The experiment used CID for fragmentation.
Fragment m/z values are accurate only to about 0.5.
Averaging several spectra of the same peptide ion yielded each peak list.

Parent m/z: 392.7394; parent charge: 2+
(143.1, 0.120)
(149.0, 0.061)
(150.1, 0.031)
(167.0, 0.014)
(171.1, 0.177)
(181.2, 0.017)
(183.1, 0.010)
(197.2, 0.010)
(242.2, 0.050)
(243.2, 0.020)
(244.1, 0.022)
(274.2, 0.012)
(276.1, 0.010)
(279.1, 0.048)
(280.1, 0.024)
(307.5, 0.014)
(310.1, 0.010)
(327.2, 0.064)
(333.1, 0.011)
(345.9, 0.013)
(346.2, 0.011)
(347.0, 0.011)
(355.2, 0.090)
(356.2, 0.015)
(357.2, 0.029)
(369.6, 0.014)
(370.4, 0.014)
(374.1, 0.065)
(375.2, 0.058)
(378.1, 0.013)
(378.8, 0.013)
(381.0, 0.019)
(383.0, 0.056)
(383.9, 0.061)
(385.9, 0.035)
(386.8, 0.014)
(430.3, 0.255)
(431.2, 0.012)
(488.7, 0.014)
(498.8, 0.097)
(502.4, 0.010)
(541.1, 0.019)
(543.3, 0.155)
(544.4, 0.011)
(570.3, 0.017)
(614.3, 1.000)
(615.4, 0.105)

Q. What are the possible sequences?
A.
1. AVALWPK: very high, 98%

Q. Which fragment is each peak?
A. 143.1: a2, 171.1: b2, 242.2: b3, 244.1: y2, 327.2: a4, 355.2: b4, 356.2: b4 iso1, 357.2: y6++, 383.9: p-H2O++, 430.3: y3, 431.2: y3 iso1, 543.3: y4, 544.4: y4 iso1, 614.3: y5, 615.4: y5 iso1

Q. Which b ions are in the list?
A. b2, b3 and b4.

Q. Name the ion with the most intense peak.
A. The peak at m/z 614.3 is y5: the last 5 residues (ALWPK), charge 1+.